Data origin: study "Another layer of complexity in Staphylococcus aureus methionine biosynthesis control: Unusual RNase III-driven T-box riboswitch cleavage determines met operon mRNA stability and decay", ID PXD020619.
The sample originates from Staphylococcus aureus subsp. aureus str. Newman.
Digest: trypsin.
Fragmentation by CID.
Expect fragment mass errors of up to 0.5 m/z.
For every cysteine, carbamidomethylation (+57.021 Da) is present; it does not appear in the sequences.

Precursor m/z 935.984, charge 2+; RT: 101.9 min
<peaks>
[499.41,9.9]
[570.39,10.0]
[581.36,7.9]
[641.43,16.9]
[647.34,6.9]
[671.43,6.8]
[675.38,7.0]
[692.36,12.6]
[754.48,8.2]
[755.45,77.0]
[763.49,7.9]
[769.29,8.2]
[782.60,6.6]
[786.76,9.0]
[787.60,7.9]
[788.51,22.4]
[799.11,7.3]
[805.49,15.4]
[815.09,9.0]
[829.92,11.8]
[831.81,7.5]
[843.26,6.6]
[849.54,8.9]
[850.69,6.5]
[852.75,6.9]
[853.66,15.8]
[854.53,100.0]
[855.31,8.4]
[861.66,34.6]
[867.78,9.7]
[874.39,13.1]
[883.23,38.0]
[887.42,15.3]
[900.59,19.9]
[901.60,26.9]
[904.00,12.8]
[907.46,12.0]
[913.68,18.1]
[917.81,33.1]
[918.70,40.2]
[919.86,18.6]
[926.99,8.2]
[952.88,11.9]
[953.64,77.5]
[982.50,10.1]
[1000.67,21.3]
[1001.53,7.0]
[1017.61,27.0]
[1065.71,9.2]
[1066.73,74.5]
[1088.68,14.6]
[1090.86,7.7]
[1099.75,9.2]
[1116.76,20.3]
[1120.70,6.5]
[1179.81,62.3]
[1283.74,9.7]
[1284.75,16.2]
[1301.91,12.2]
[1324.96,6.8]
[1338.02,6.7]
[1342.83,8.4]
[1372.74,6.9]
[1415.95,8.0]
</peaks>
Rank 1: LADDNYLLVVNAANTEK[+8.0142]
Match confidence: 99%
PTMs: a heavy SILAC label on K17 | Share of listed intensity explained: 66% | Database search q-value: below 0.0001 | Protein's organism: Staphylococcus aureus | Observed mass: 1869.953 Da
Fragment ions:
<peaks>
[499.41,9.9] "y4"
[570.39,10.0] "y5"
[581.36,7.9] "?"
[641.43,16.9] "y6"
[647.34,6.9] "?"
[671.43,6.8] "?"
[675.38,7.0] "b6-NH3"
[692.36,12.6] "b6"
[754.48,8.2] "?"
[755.45,77.0] "y7"
[763.49,7.9] "?"
[769.29,8.2] "?"
[782.60,6.6] "?"
[786.76,9.0] "y14++"
[787.60,7.9] "?"
[788.51,22.4] "b7-NH3"
[799.11,7.3] "?"
[805.49,15.4] "b7"
[815.09,9.0] "?"
[829.92,11.8] "?"
[831.81,7.5] "?"
[843.26,6.6] "?"
[849.54,8.9] "?"
[850.69,6.5] "?"
[852.75,6.9] "?"
[853.66,15.8] "?"
[854.53,100.0] "y8"
[855.31,8.4] "?"
[861.66,34.6] "?"
[867.78,9.7] "?"
[874.39,13.1] "?"
[883.23,38.0] "?"
[887.42,15.3] "?"
[900.59,19.9] "b8-H2O"
[901.60,26.9] "b8-NH3"
[904.00,12.8] "?"
[907.46,12.0] "?"
[913.68,18.1] "?"
[917.81,33.1] "?"
[918.70,40.2] "b8"
[919.86,18.6] "b8 M+1"
[926.99,8.2] "prec-H2O++"
[952.88,11.9] "?"
[953.64,77.5] "y9"
[982.50,10.1] "?"
[1000.67,21.3] "b9-NH3"
[1001.53,7.0] "b9-NH3 M+1"
[1017.61,27.0] "b9"
[1065.71,9.2] "?"
[1066.73,74.5] "y10"
[1088.68,14.6] "a10"
[1090.86,7.7] "?"
[1099.75,9.2] "b10-NH3"
[1116.76,20.3] "b10"
[1120.70,6.5] "?"
[1179.81,62.3] "y11"
[1283.74,9.7] "b12-H2O"
[1284.75,16.2] "b12-NH3"
[1301.91,12.2] "b12"
[1324.96,6.8] "y12-H2O"
[1338.02,6.7] "?"
[1342.83,8.4] "y12"
[1372.74,6.9] "b13"
[1415.95,8.0] "?"
</peaks>